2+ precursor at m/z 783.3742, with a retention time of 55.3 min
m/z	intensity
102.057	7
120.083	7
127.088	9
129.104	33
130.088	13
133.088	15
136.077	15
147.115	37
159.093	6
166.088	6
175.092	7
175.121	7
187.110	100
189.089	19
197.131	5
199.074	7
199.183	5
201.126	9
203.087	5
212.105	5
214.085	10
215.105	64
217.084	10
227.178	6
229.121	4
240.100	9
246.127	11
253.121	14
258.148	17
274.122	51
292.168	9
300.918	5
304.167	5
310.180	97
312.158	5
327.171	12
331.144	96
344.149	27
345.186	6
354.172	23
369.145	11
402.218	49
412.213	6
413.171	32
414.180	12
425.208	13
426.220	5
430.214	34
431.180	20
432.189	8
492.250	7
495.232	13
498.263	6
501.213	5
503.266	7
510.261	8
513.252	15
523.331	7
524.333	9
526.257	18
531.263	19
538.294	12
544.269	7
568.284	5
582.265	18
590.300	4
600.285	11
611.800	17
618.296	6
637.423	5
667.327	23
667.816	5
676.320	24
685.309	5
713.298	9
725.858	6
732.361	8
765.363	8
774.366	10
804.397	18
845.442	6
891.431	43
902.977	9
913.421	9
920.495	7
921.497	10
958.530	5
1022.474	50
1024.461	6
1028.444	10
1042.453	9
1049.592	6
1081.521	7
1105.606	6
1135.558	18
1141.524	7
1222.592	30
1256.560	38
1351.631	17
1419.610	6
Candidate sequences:
1. DVESLMSHELDYK (prob. 0.99)
Formula: C67H104N16O25S
Theoretical neutral mass: 1564.7079 Da
Mass error: +16.5 ppm
Cleavages seen: 11 of 12
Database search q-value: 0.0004
Protein match: Zinc-dependent alcohol dehydrogenase family protein (KII88_01880, A0AB35FY11)
Residues: 301-313
Taxon: Leuconostoc gelidum
Termini: one end was not made by the enzyme
Fragment matches: y1 at 147.12 | y2 at 310.18 | y3 at 425.21 | y4 at 538.29 | y6 at 804.40 | y7 at 891.43 | y8 at 1022.47 | y9 at 1135.56 | y9(2+) at 568.28 | y10 at 1222.59 | y10(2+) at 611.80 | y11 at 1351.63 | y11(2+) at 676.32 | y12(2+) at 725.86 | b2 at 215.11 | b3 at 344.15 | b4 at 431.18 | b5 at 544.27 | b9 at 1028.44 | b10 at 1141.52 | b11 at 1256.56 | y1-H2O at 129.10 | y1-NH3 at 130.09 | y2-H2O at 292.17 | b4-H2O at 413.17 | b5-H2O at 526.26 | a2 at 187.11 | p-H2O(2+) at 774.37 | int. ES-CO at 189.09 | int. ES-H2O at 199.07 | int. SL at 201.13 | int. ES at 217.08 | int. VE at 229.12 | imm E at 102.06 | imm Y at 136.08

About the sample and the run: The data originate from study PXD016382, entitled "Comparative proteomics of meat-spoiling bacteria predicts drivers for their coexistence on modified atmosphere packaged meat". Experimental condition: material: bacterial cells; medium: meat simulation medium; time: exponential growth phase. Protease for the digest: trypsin. Peptides were fragmented with HCD and the spectra were recorded on Q Exactive HF-X.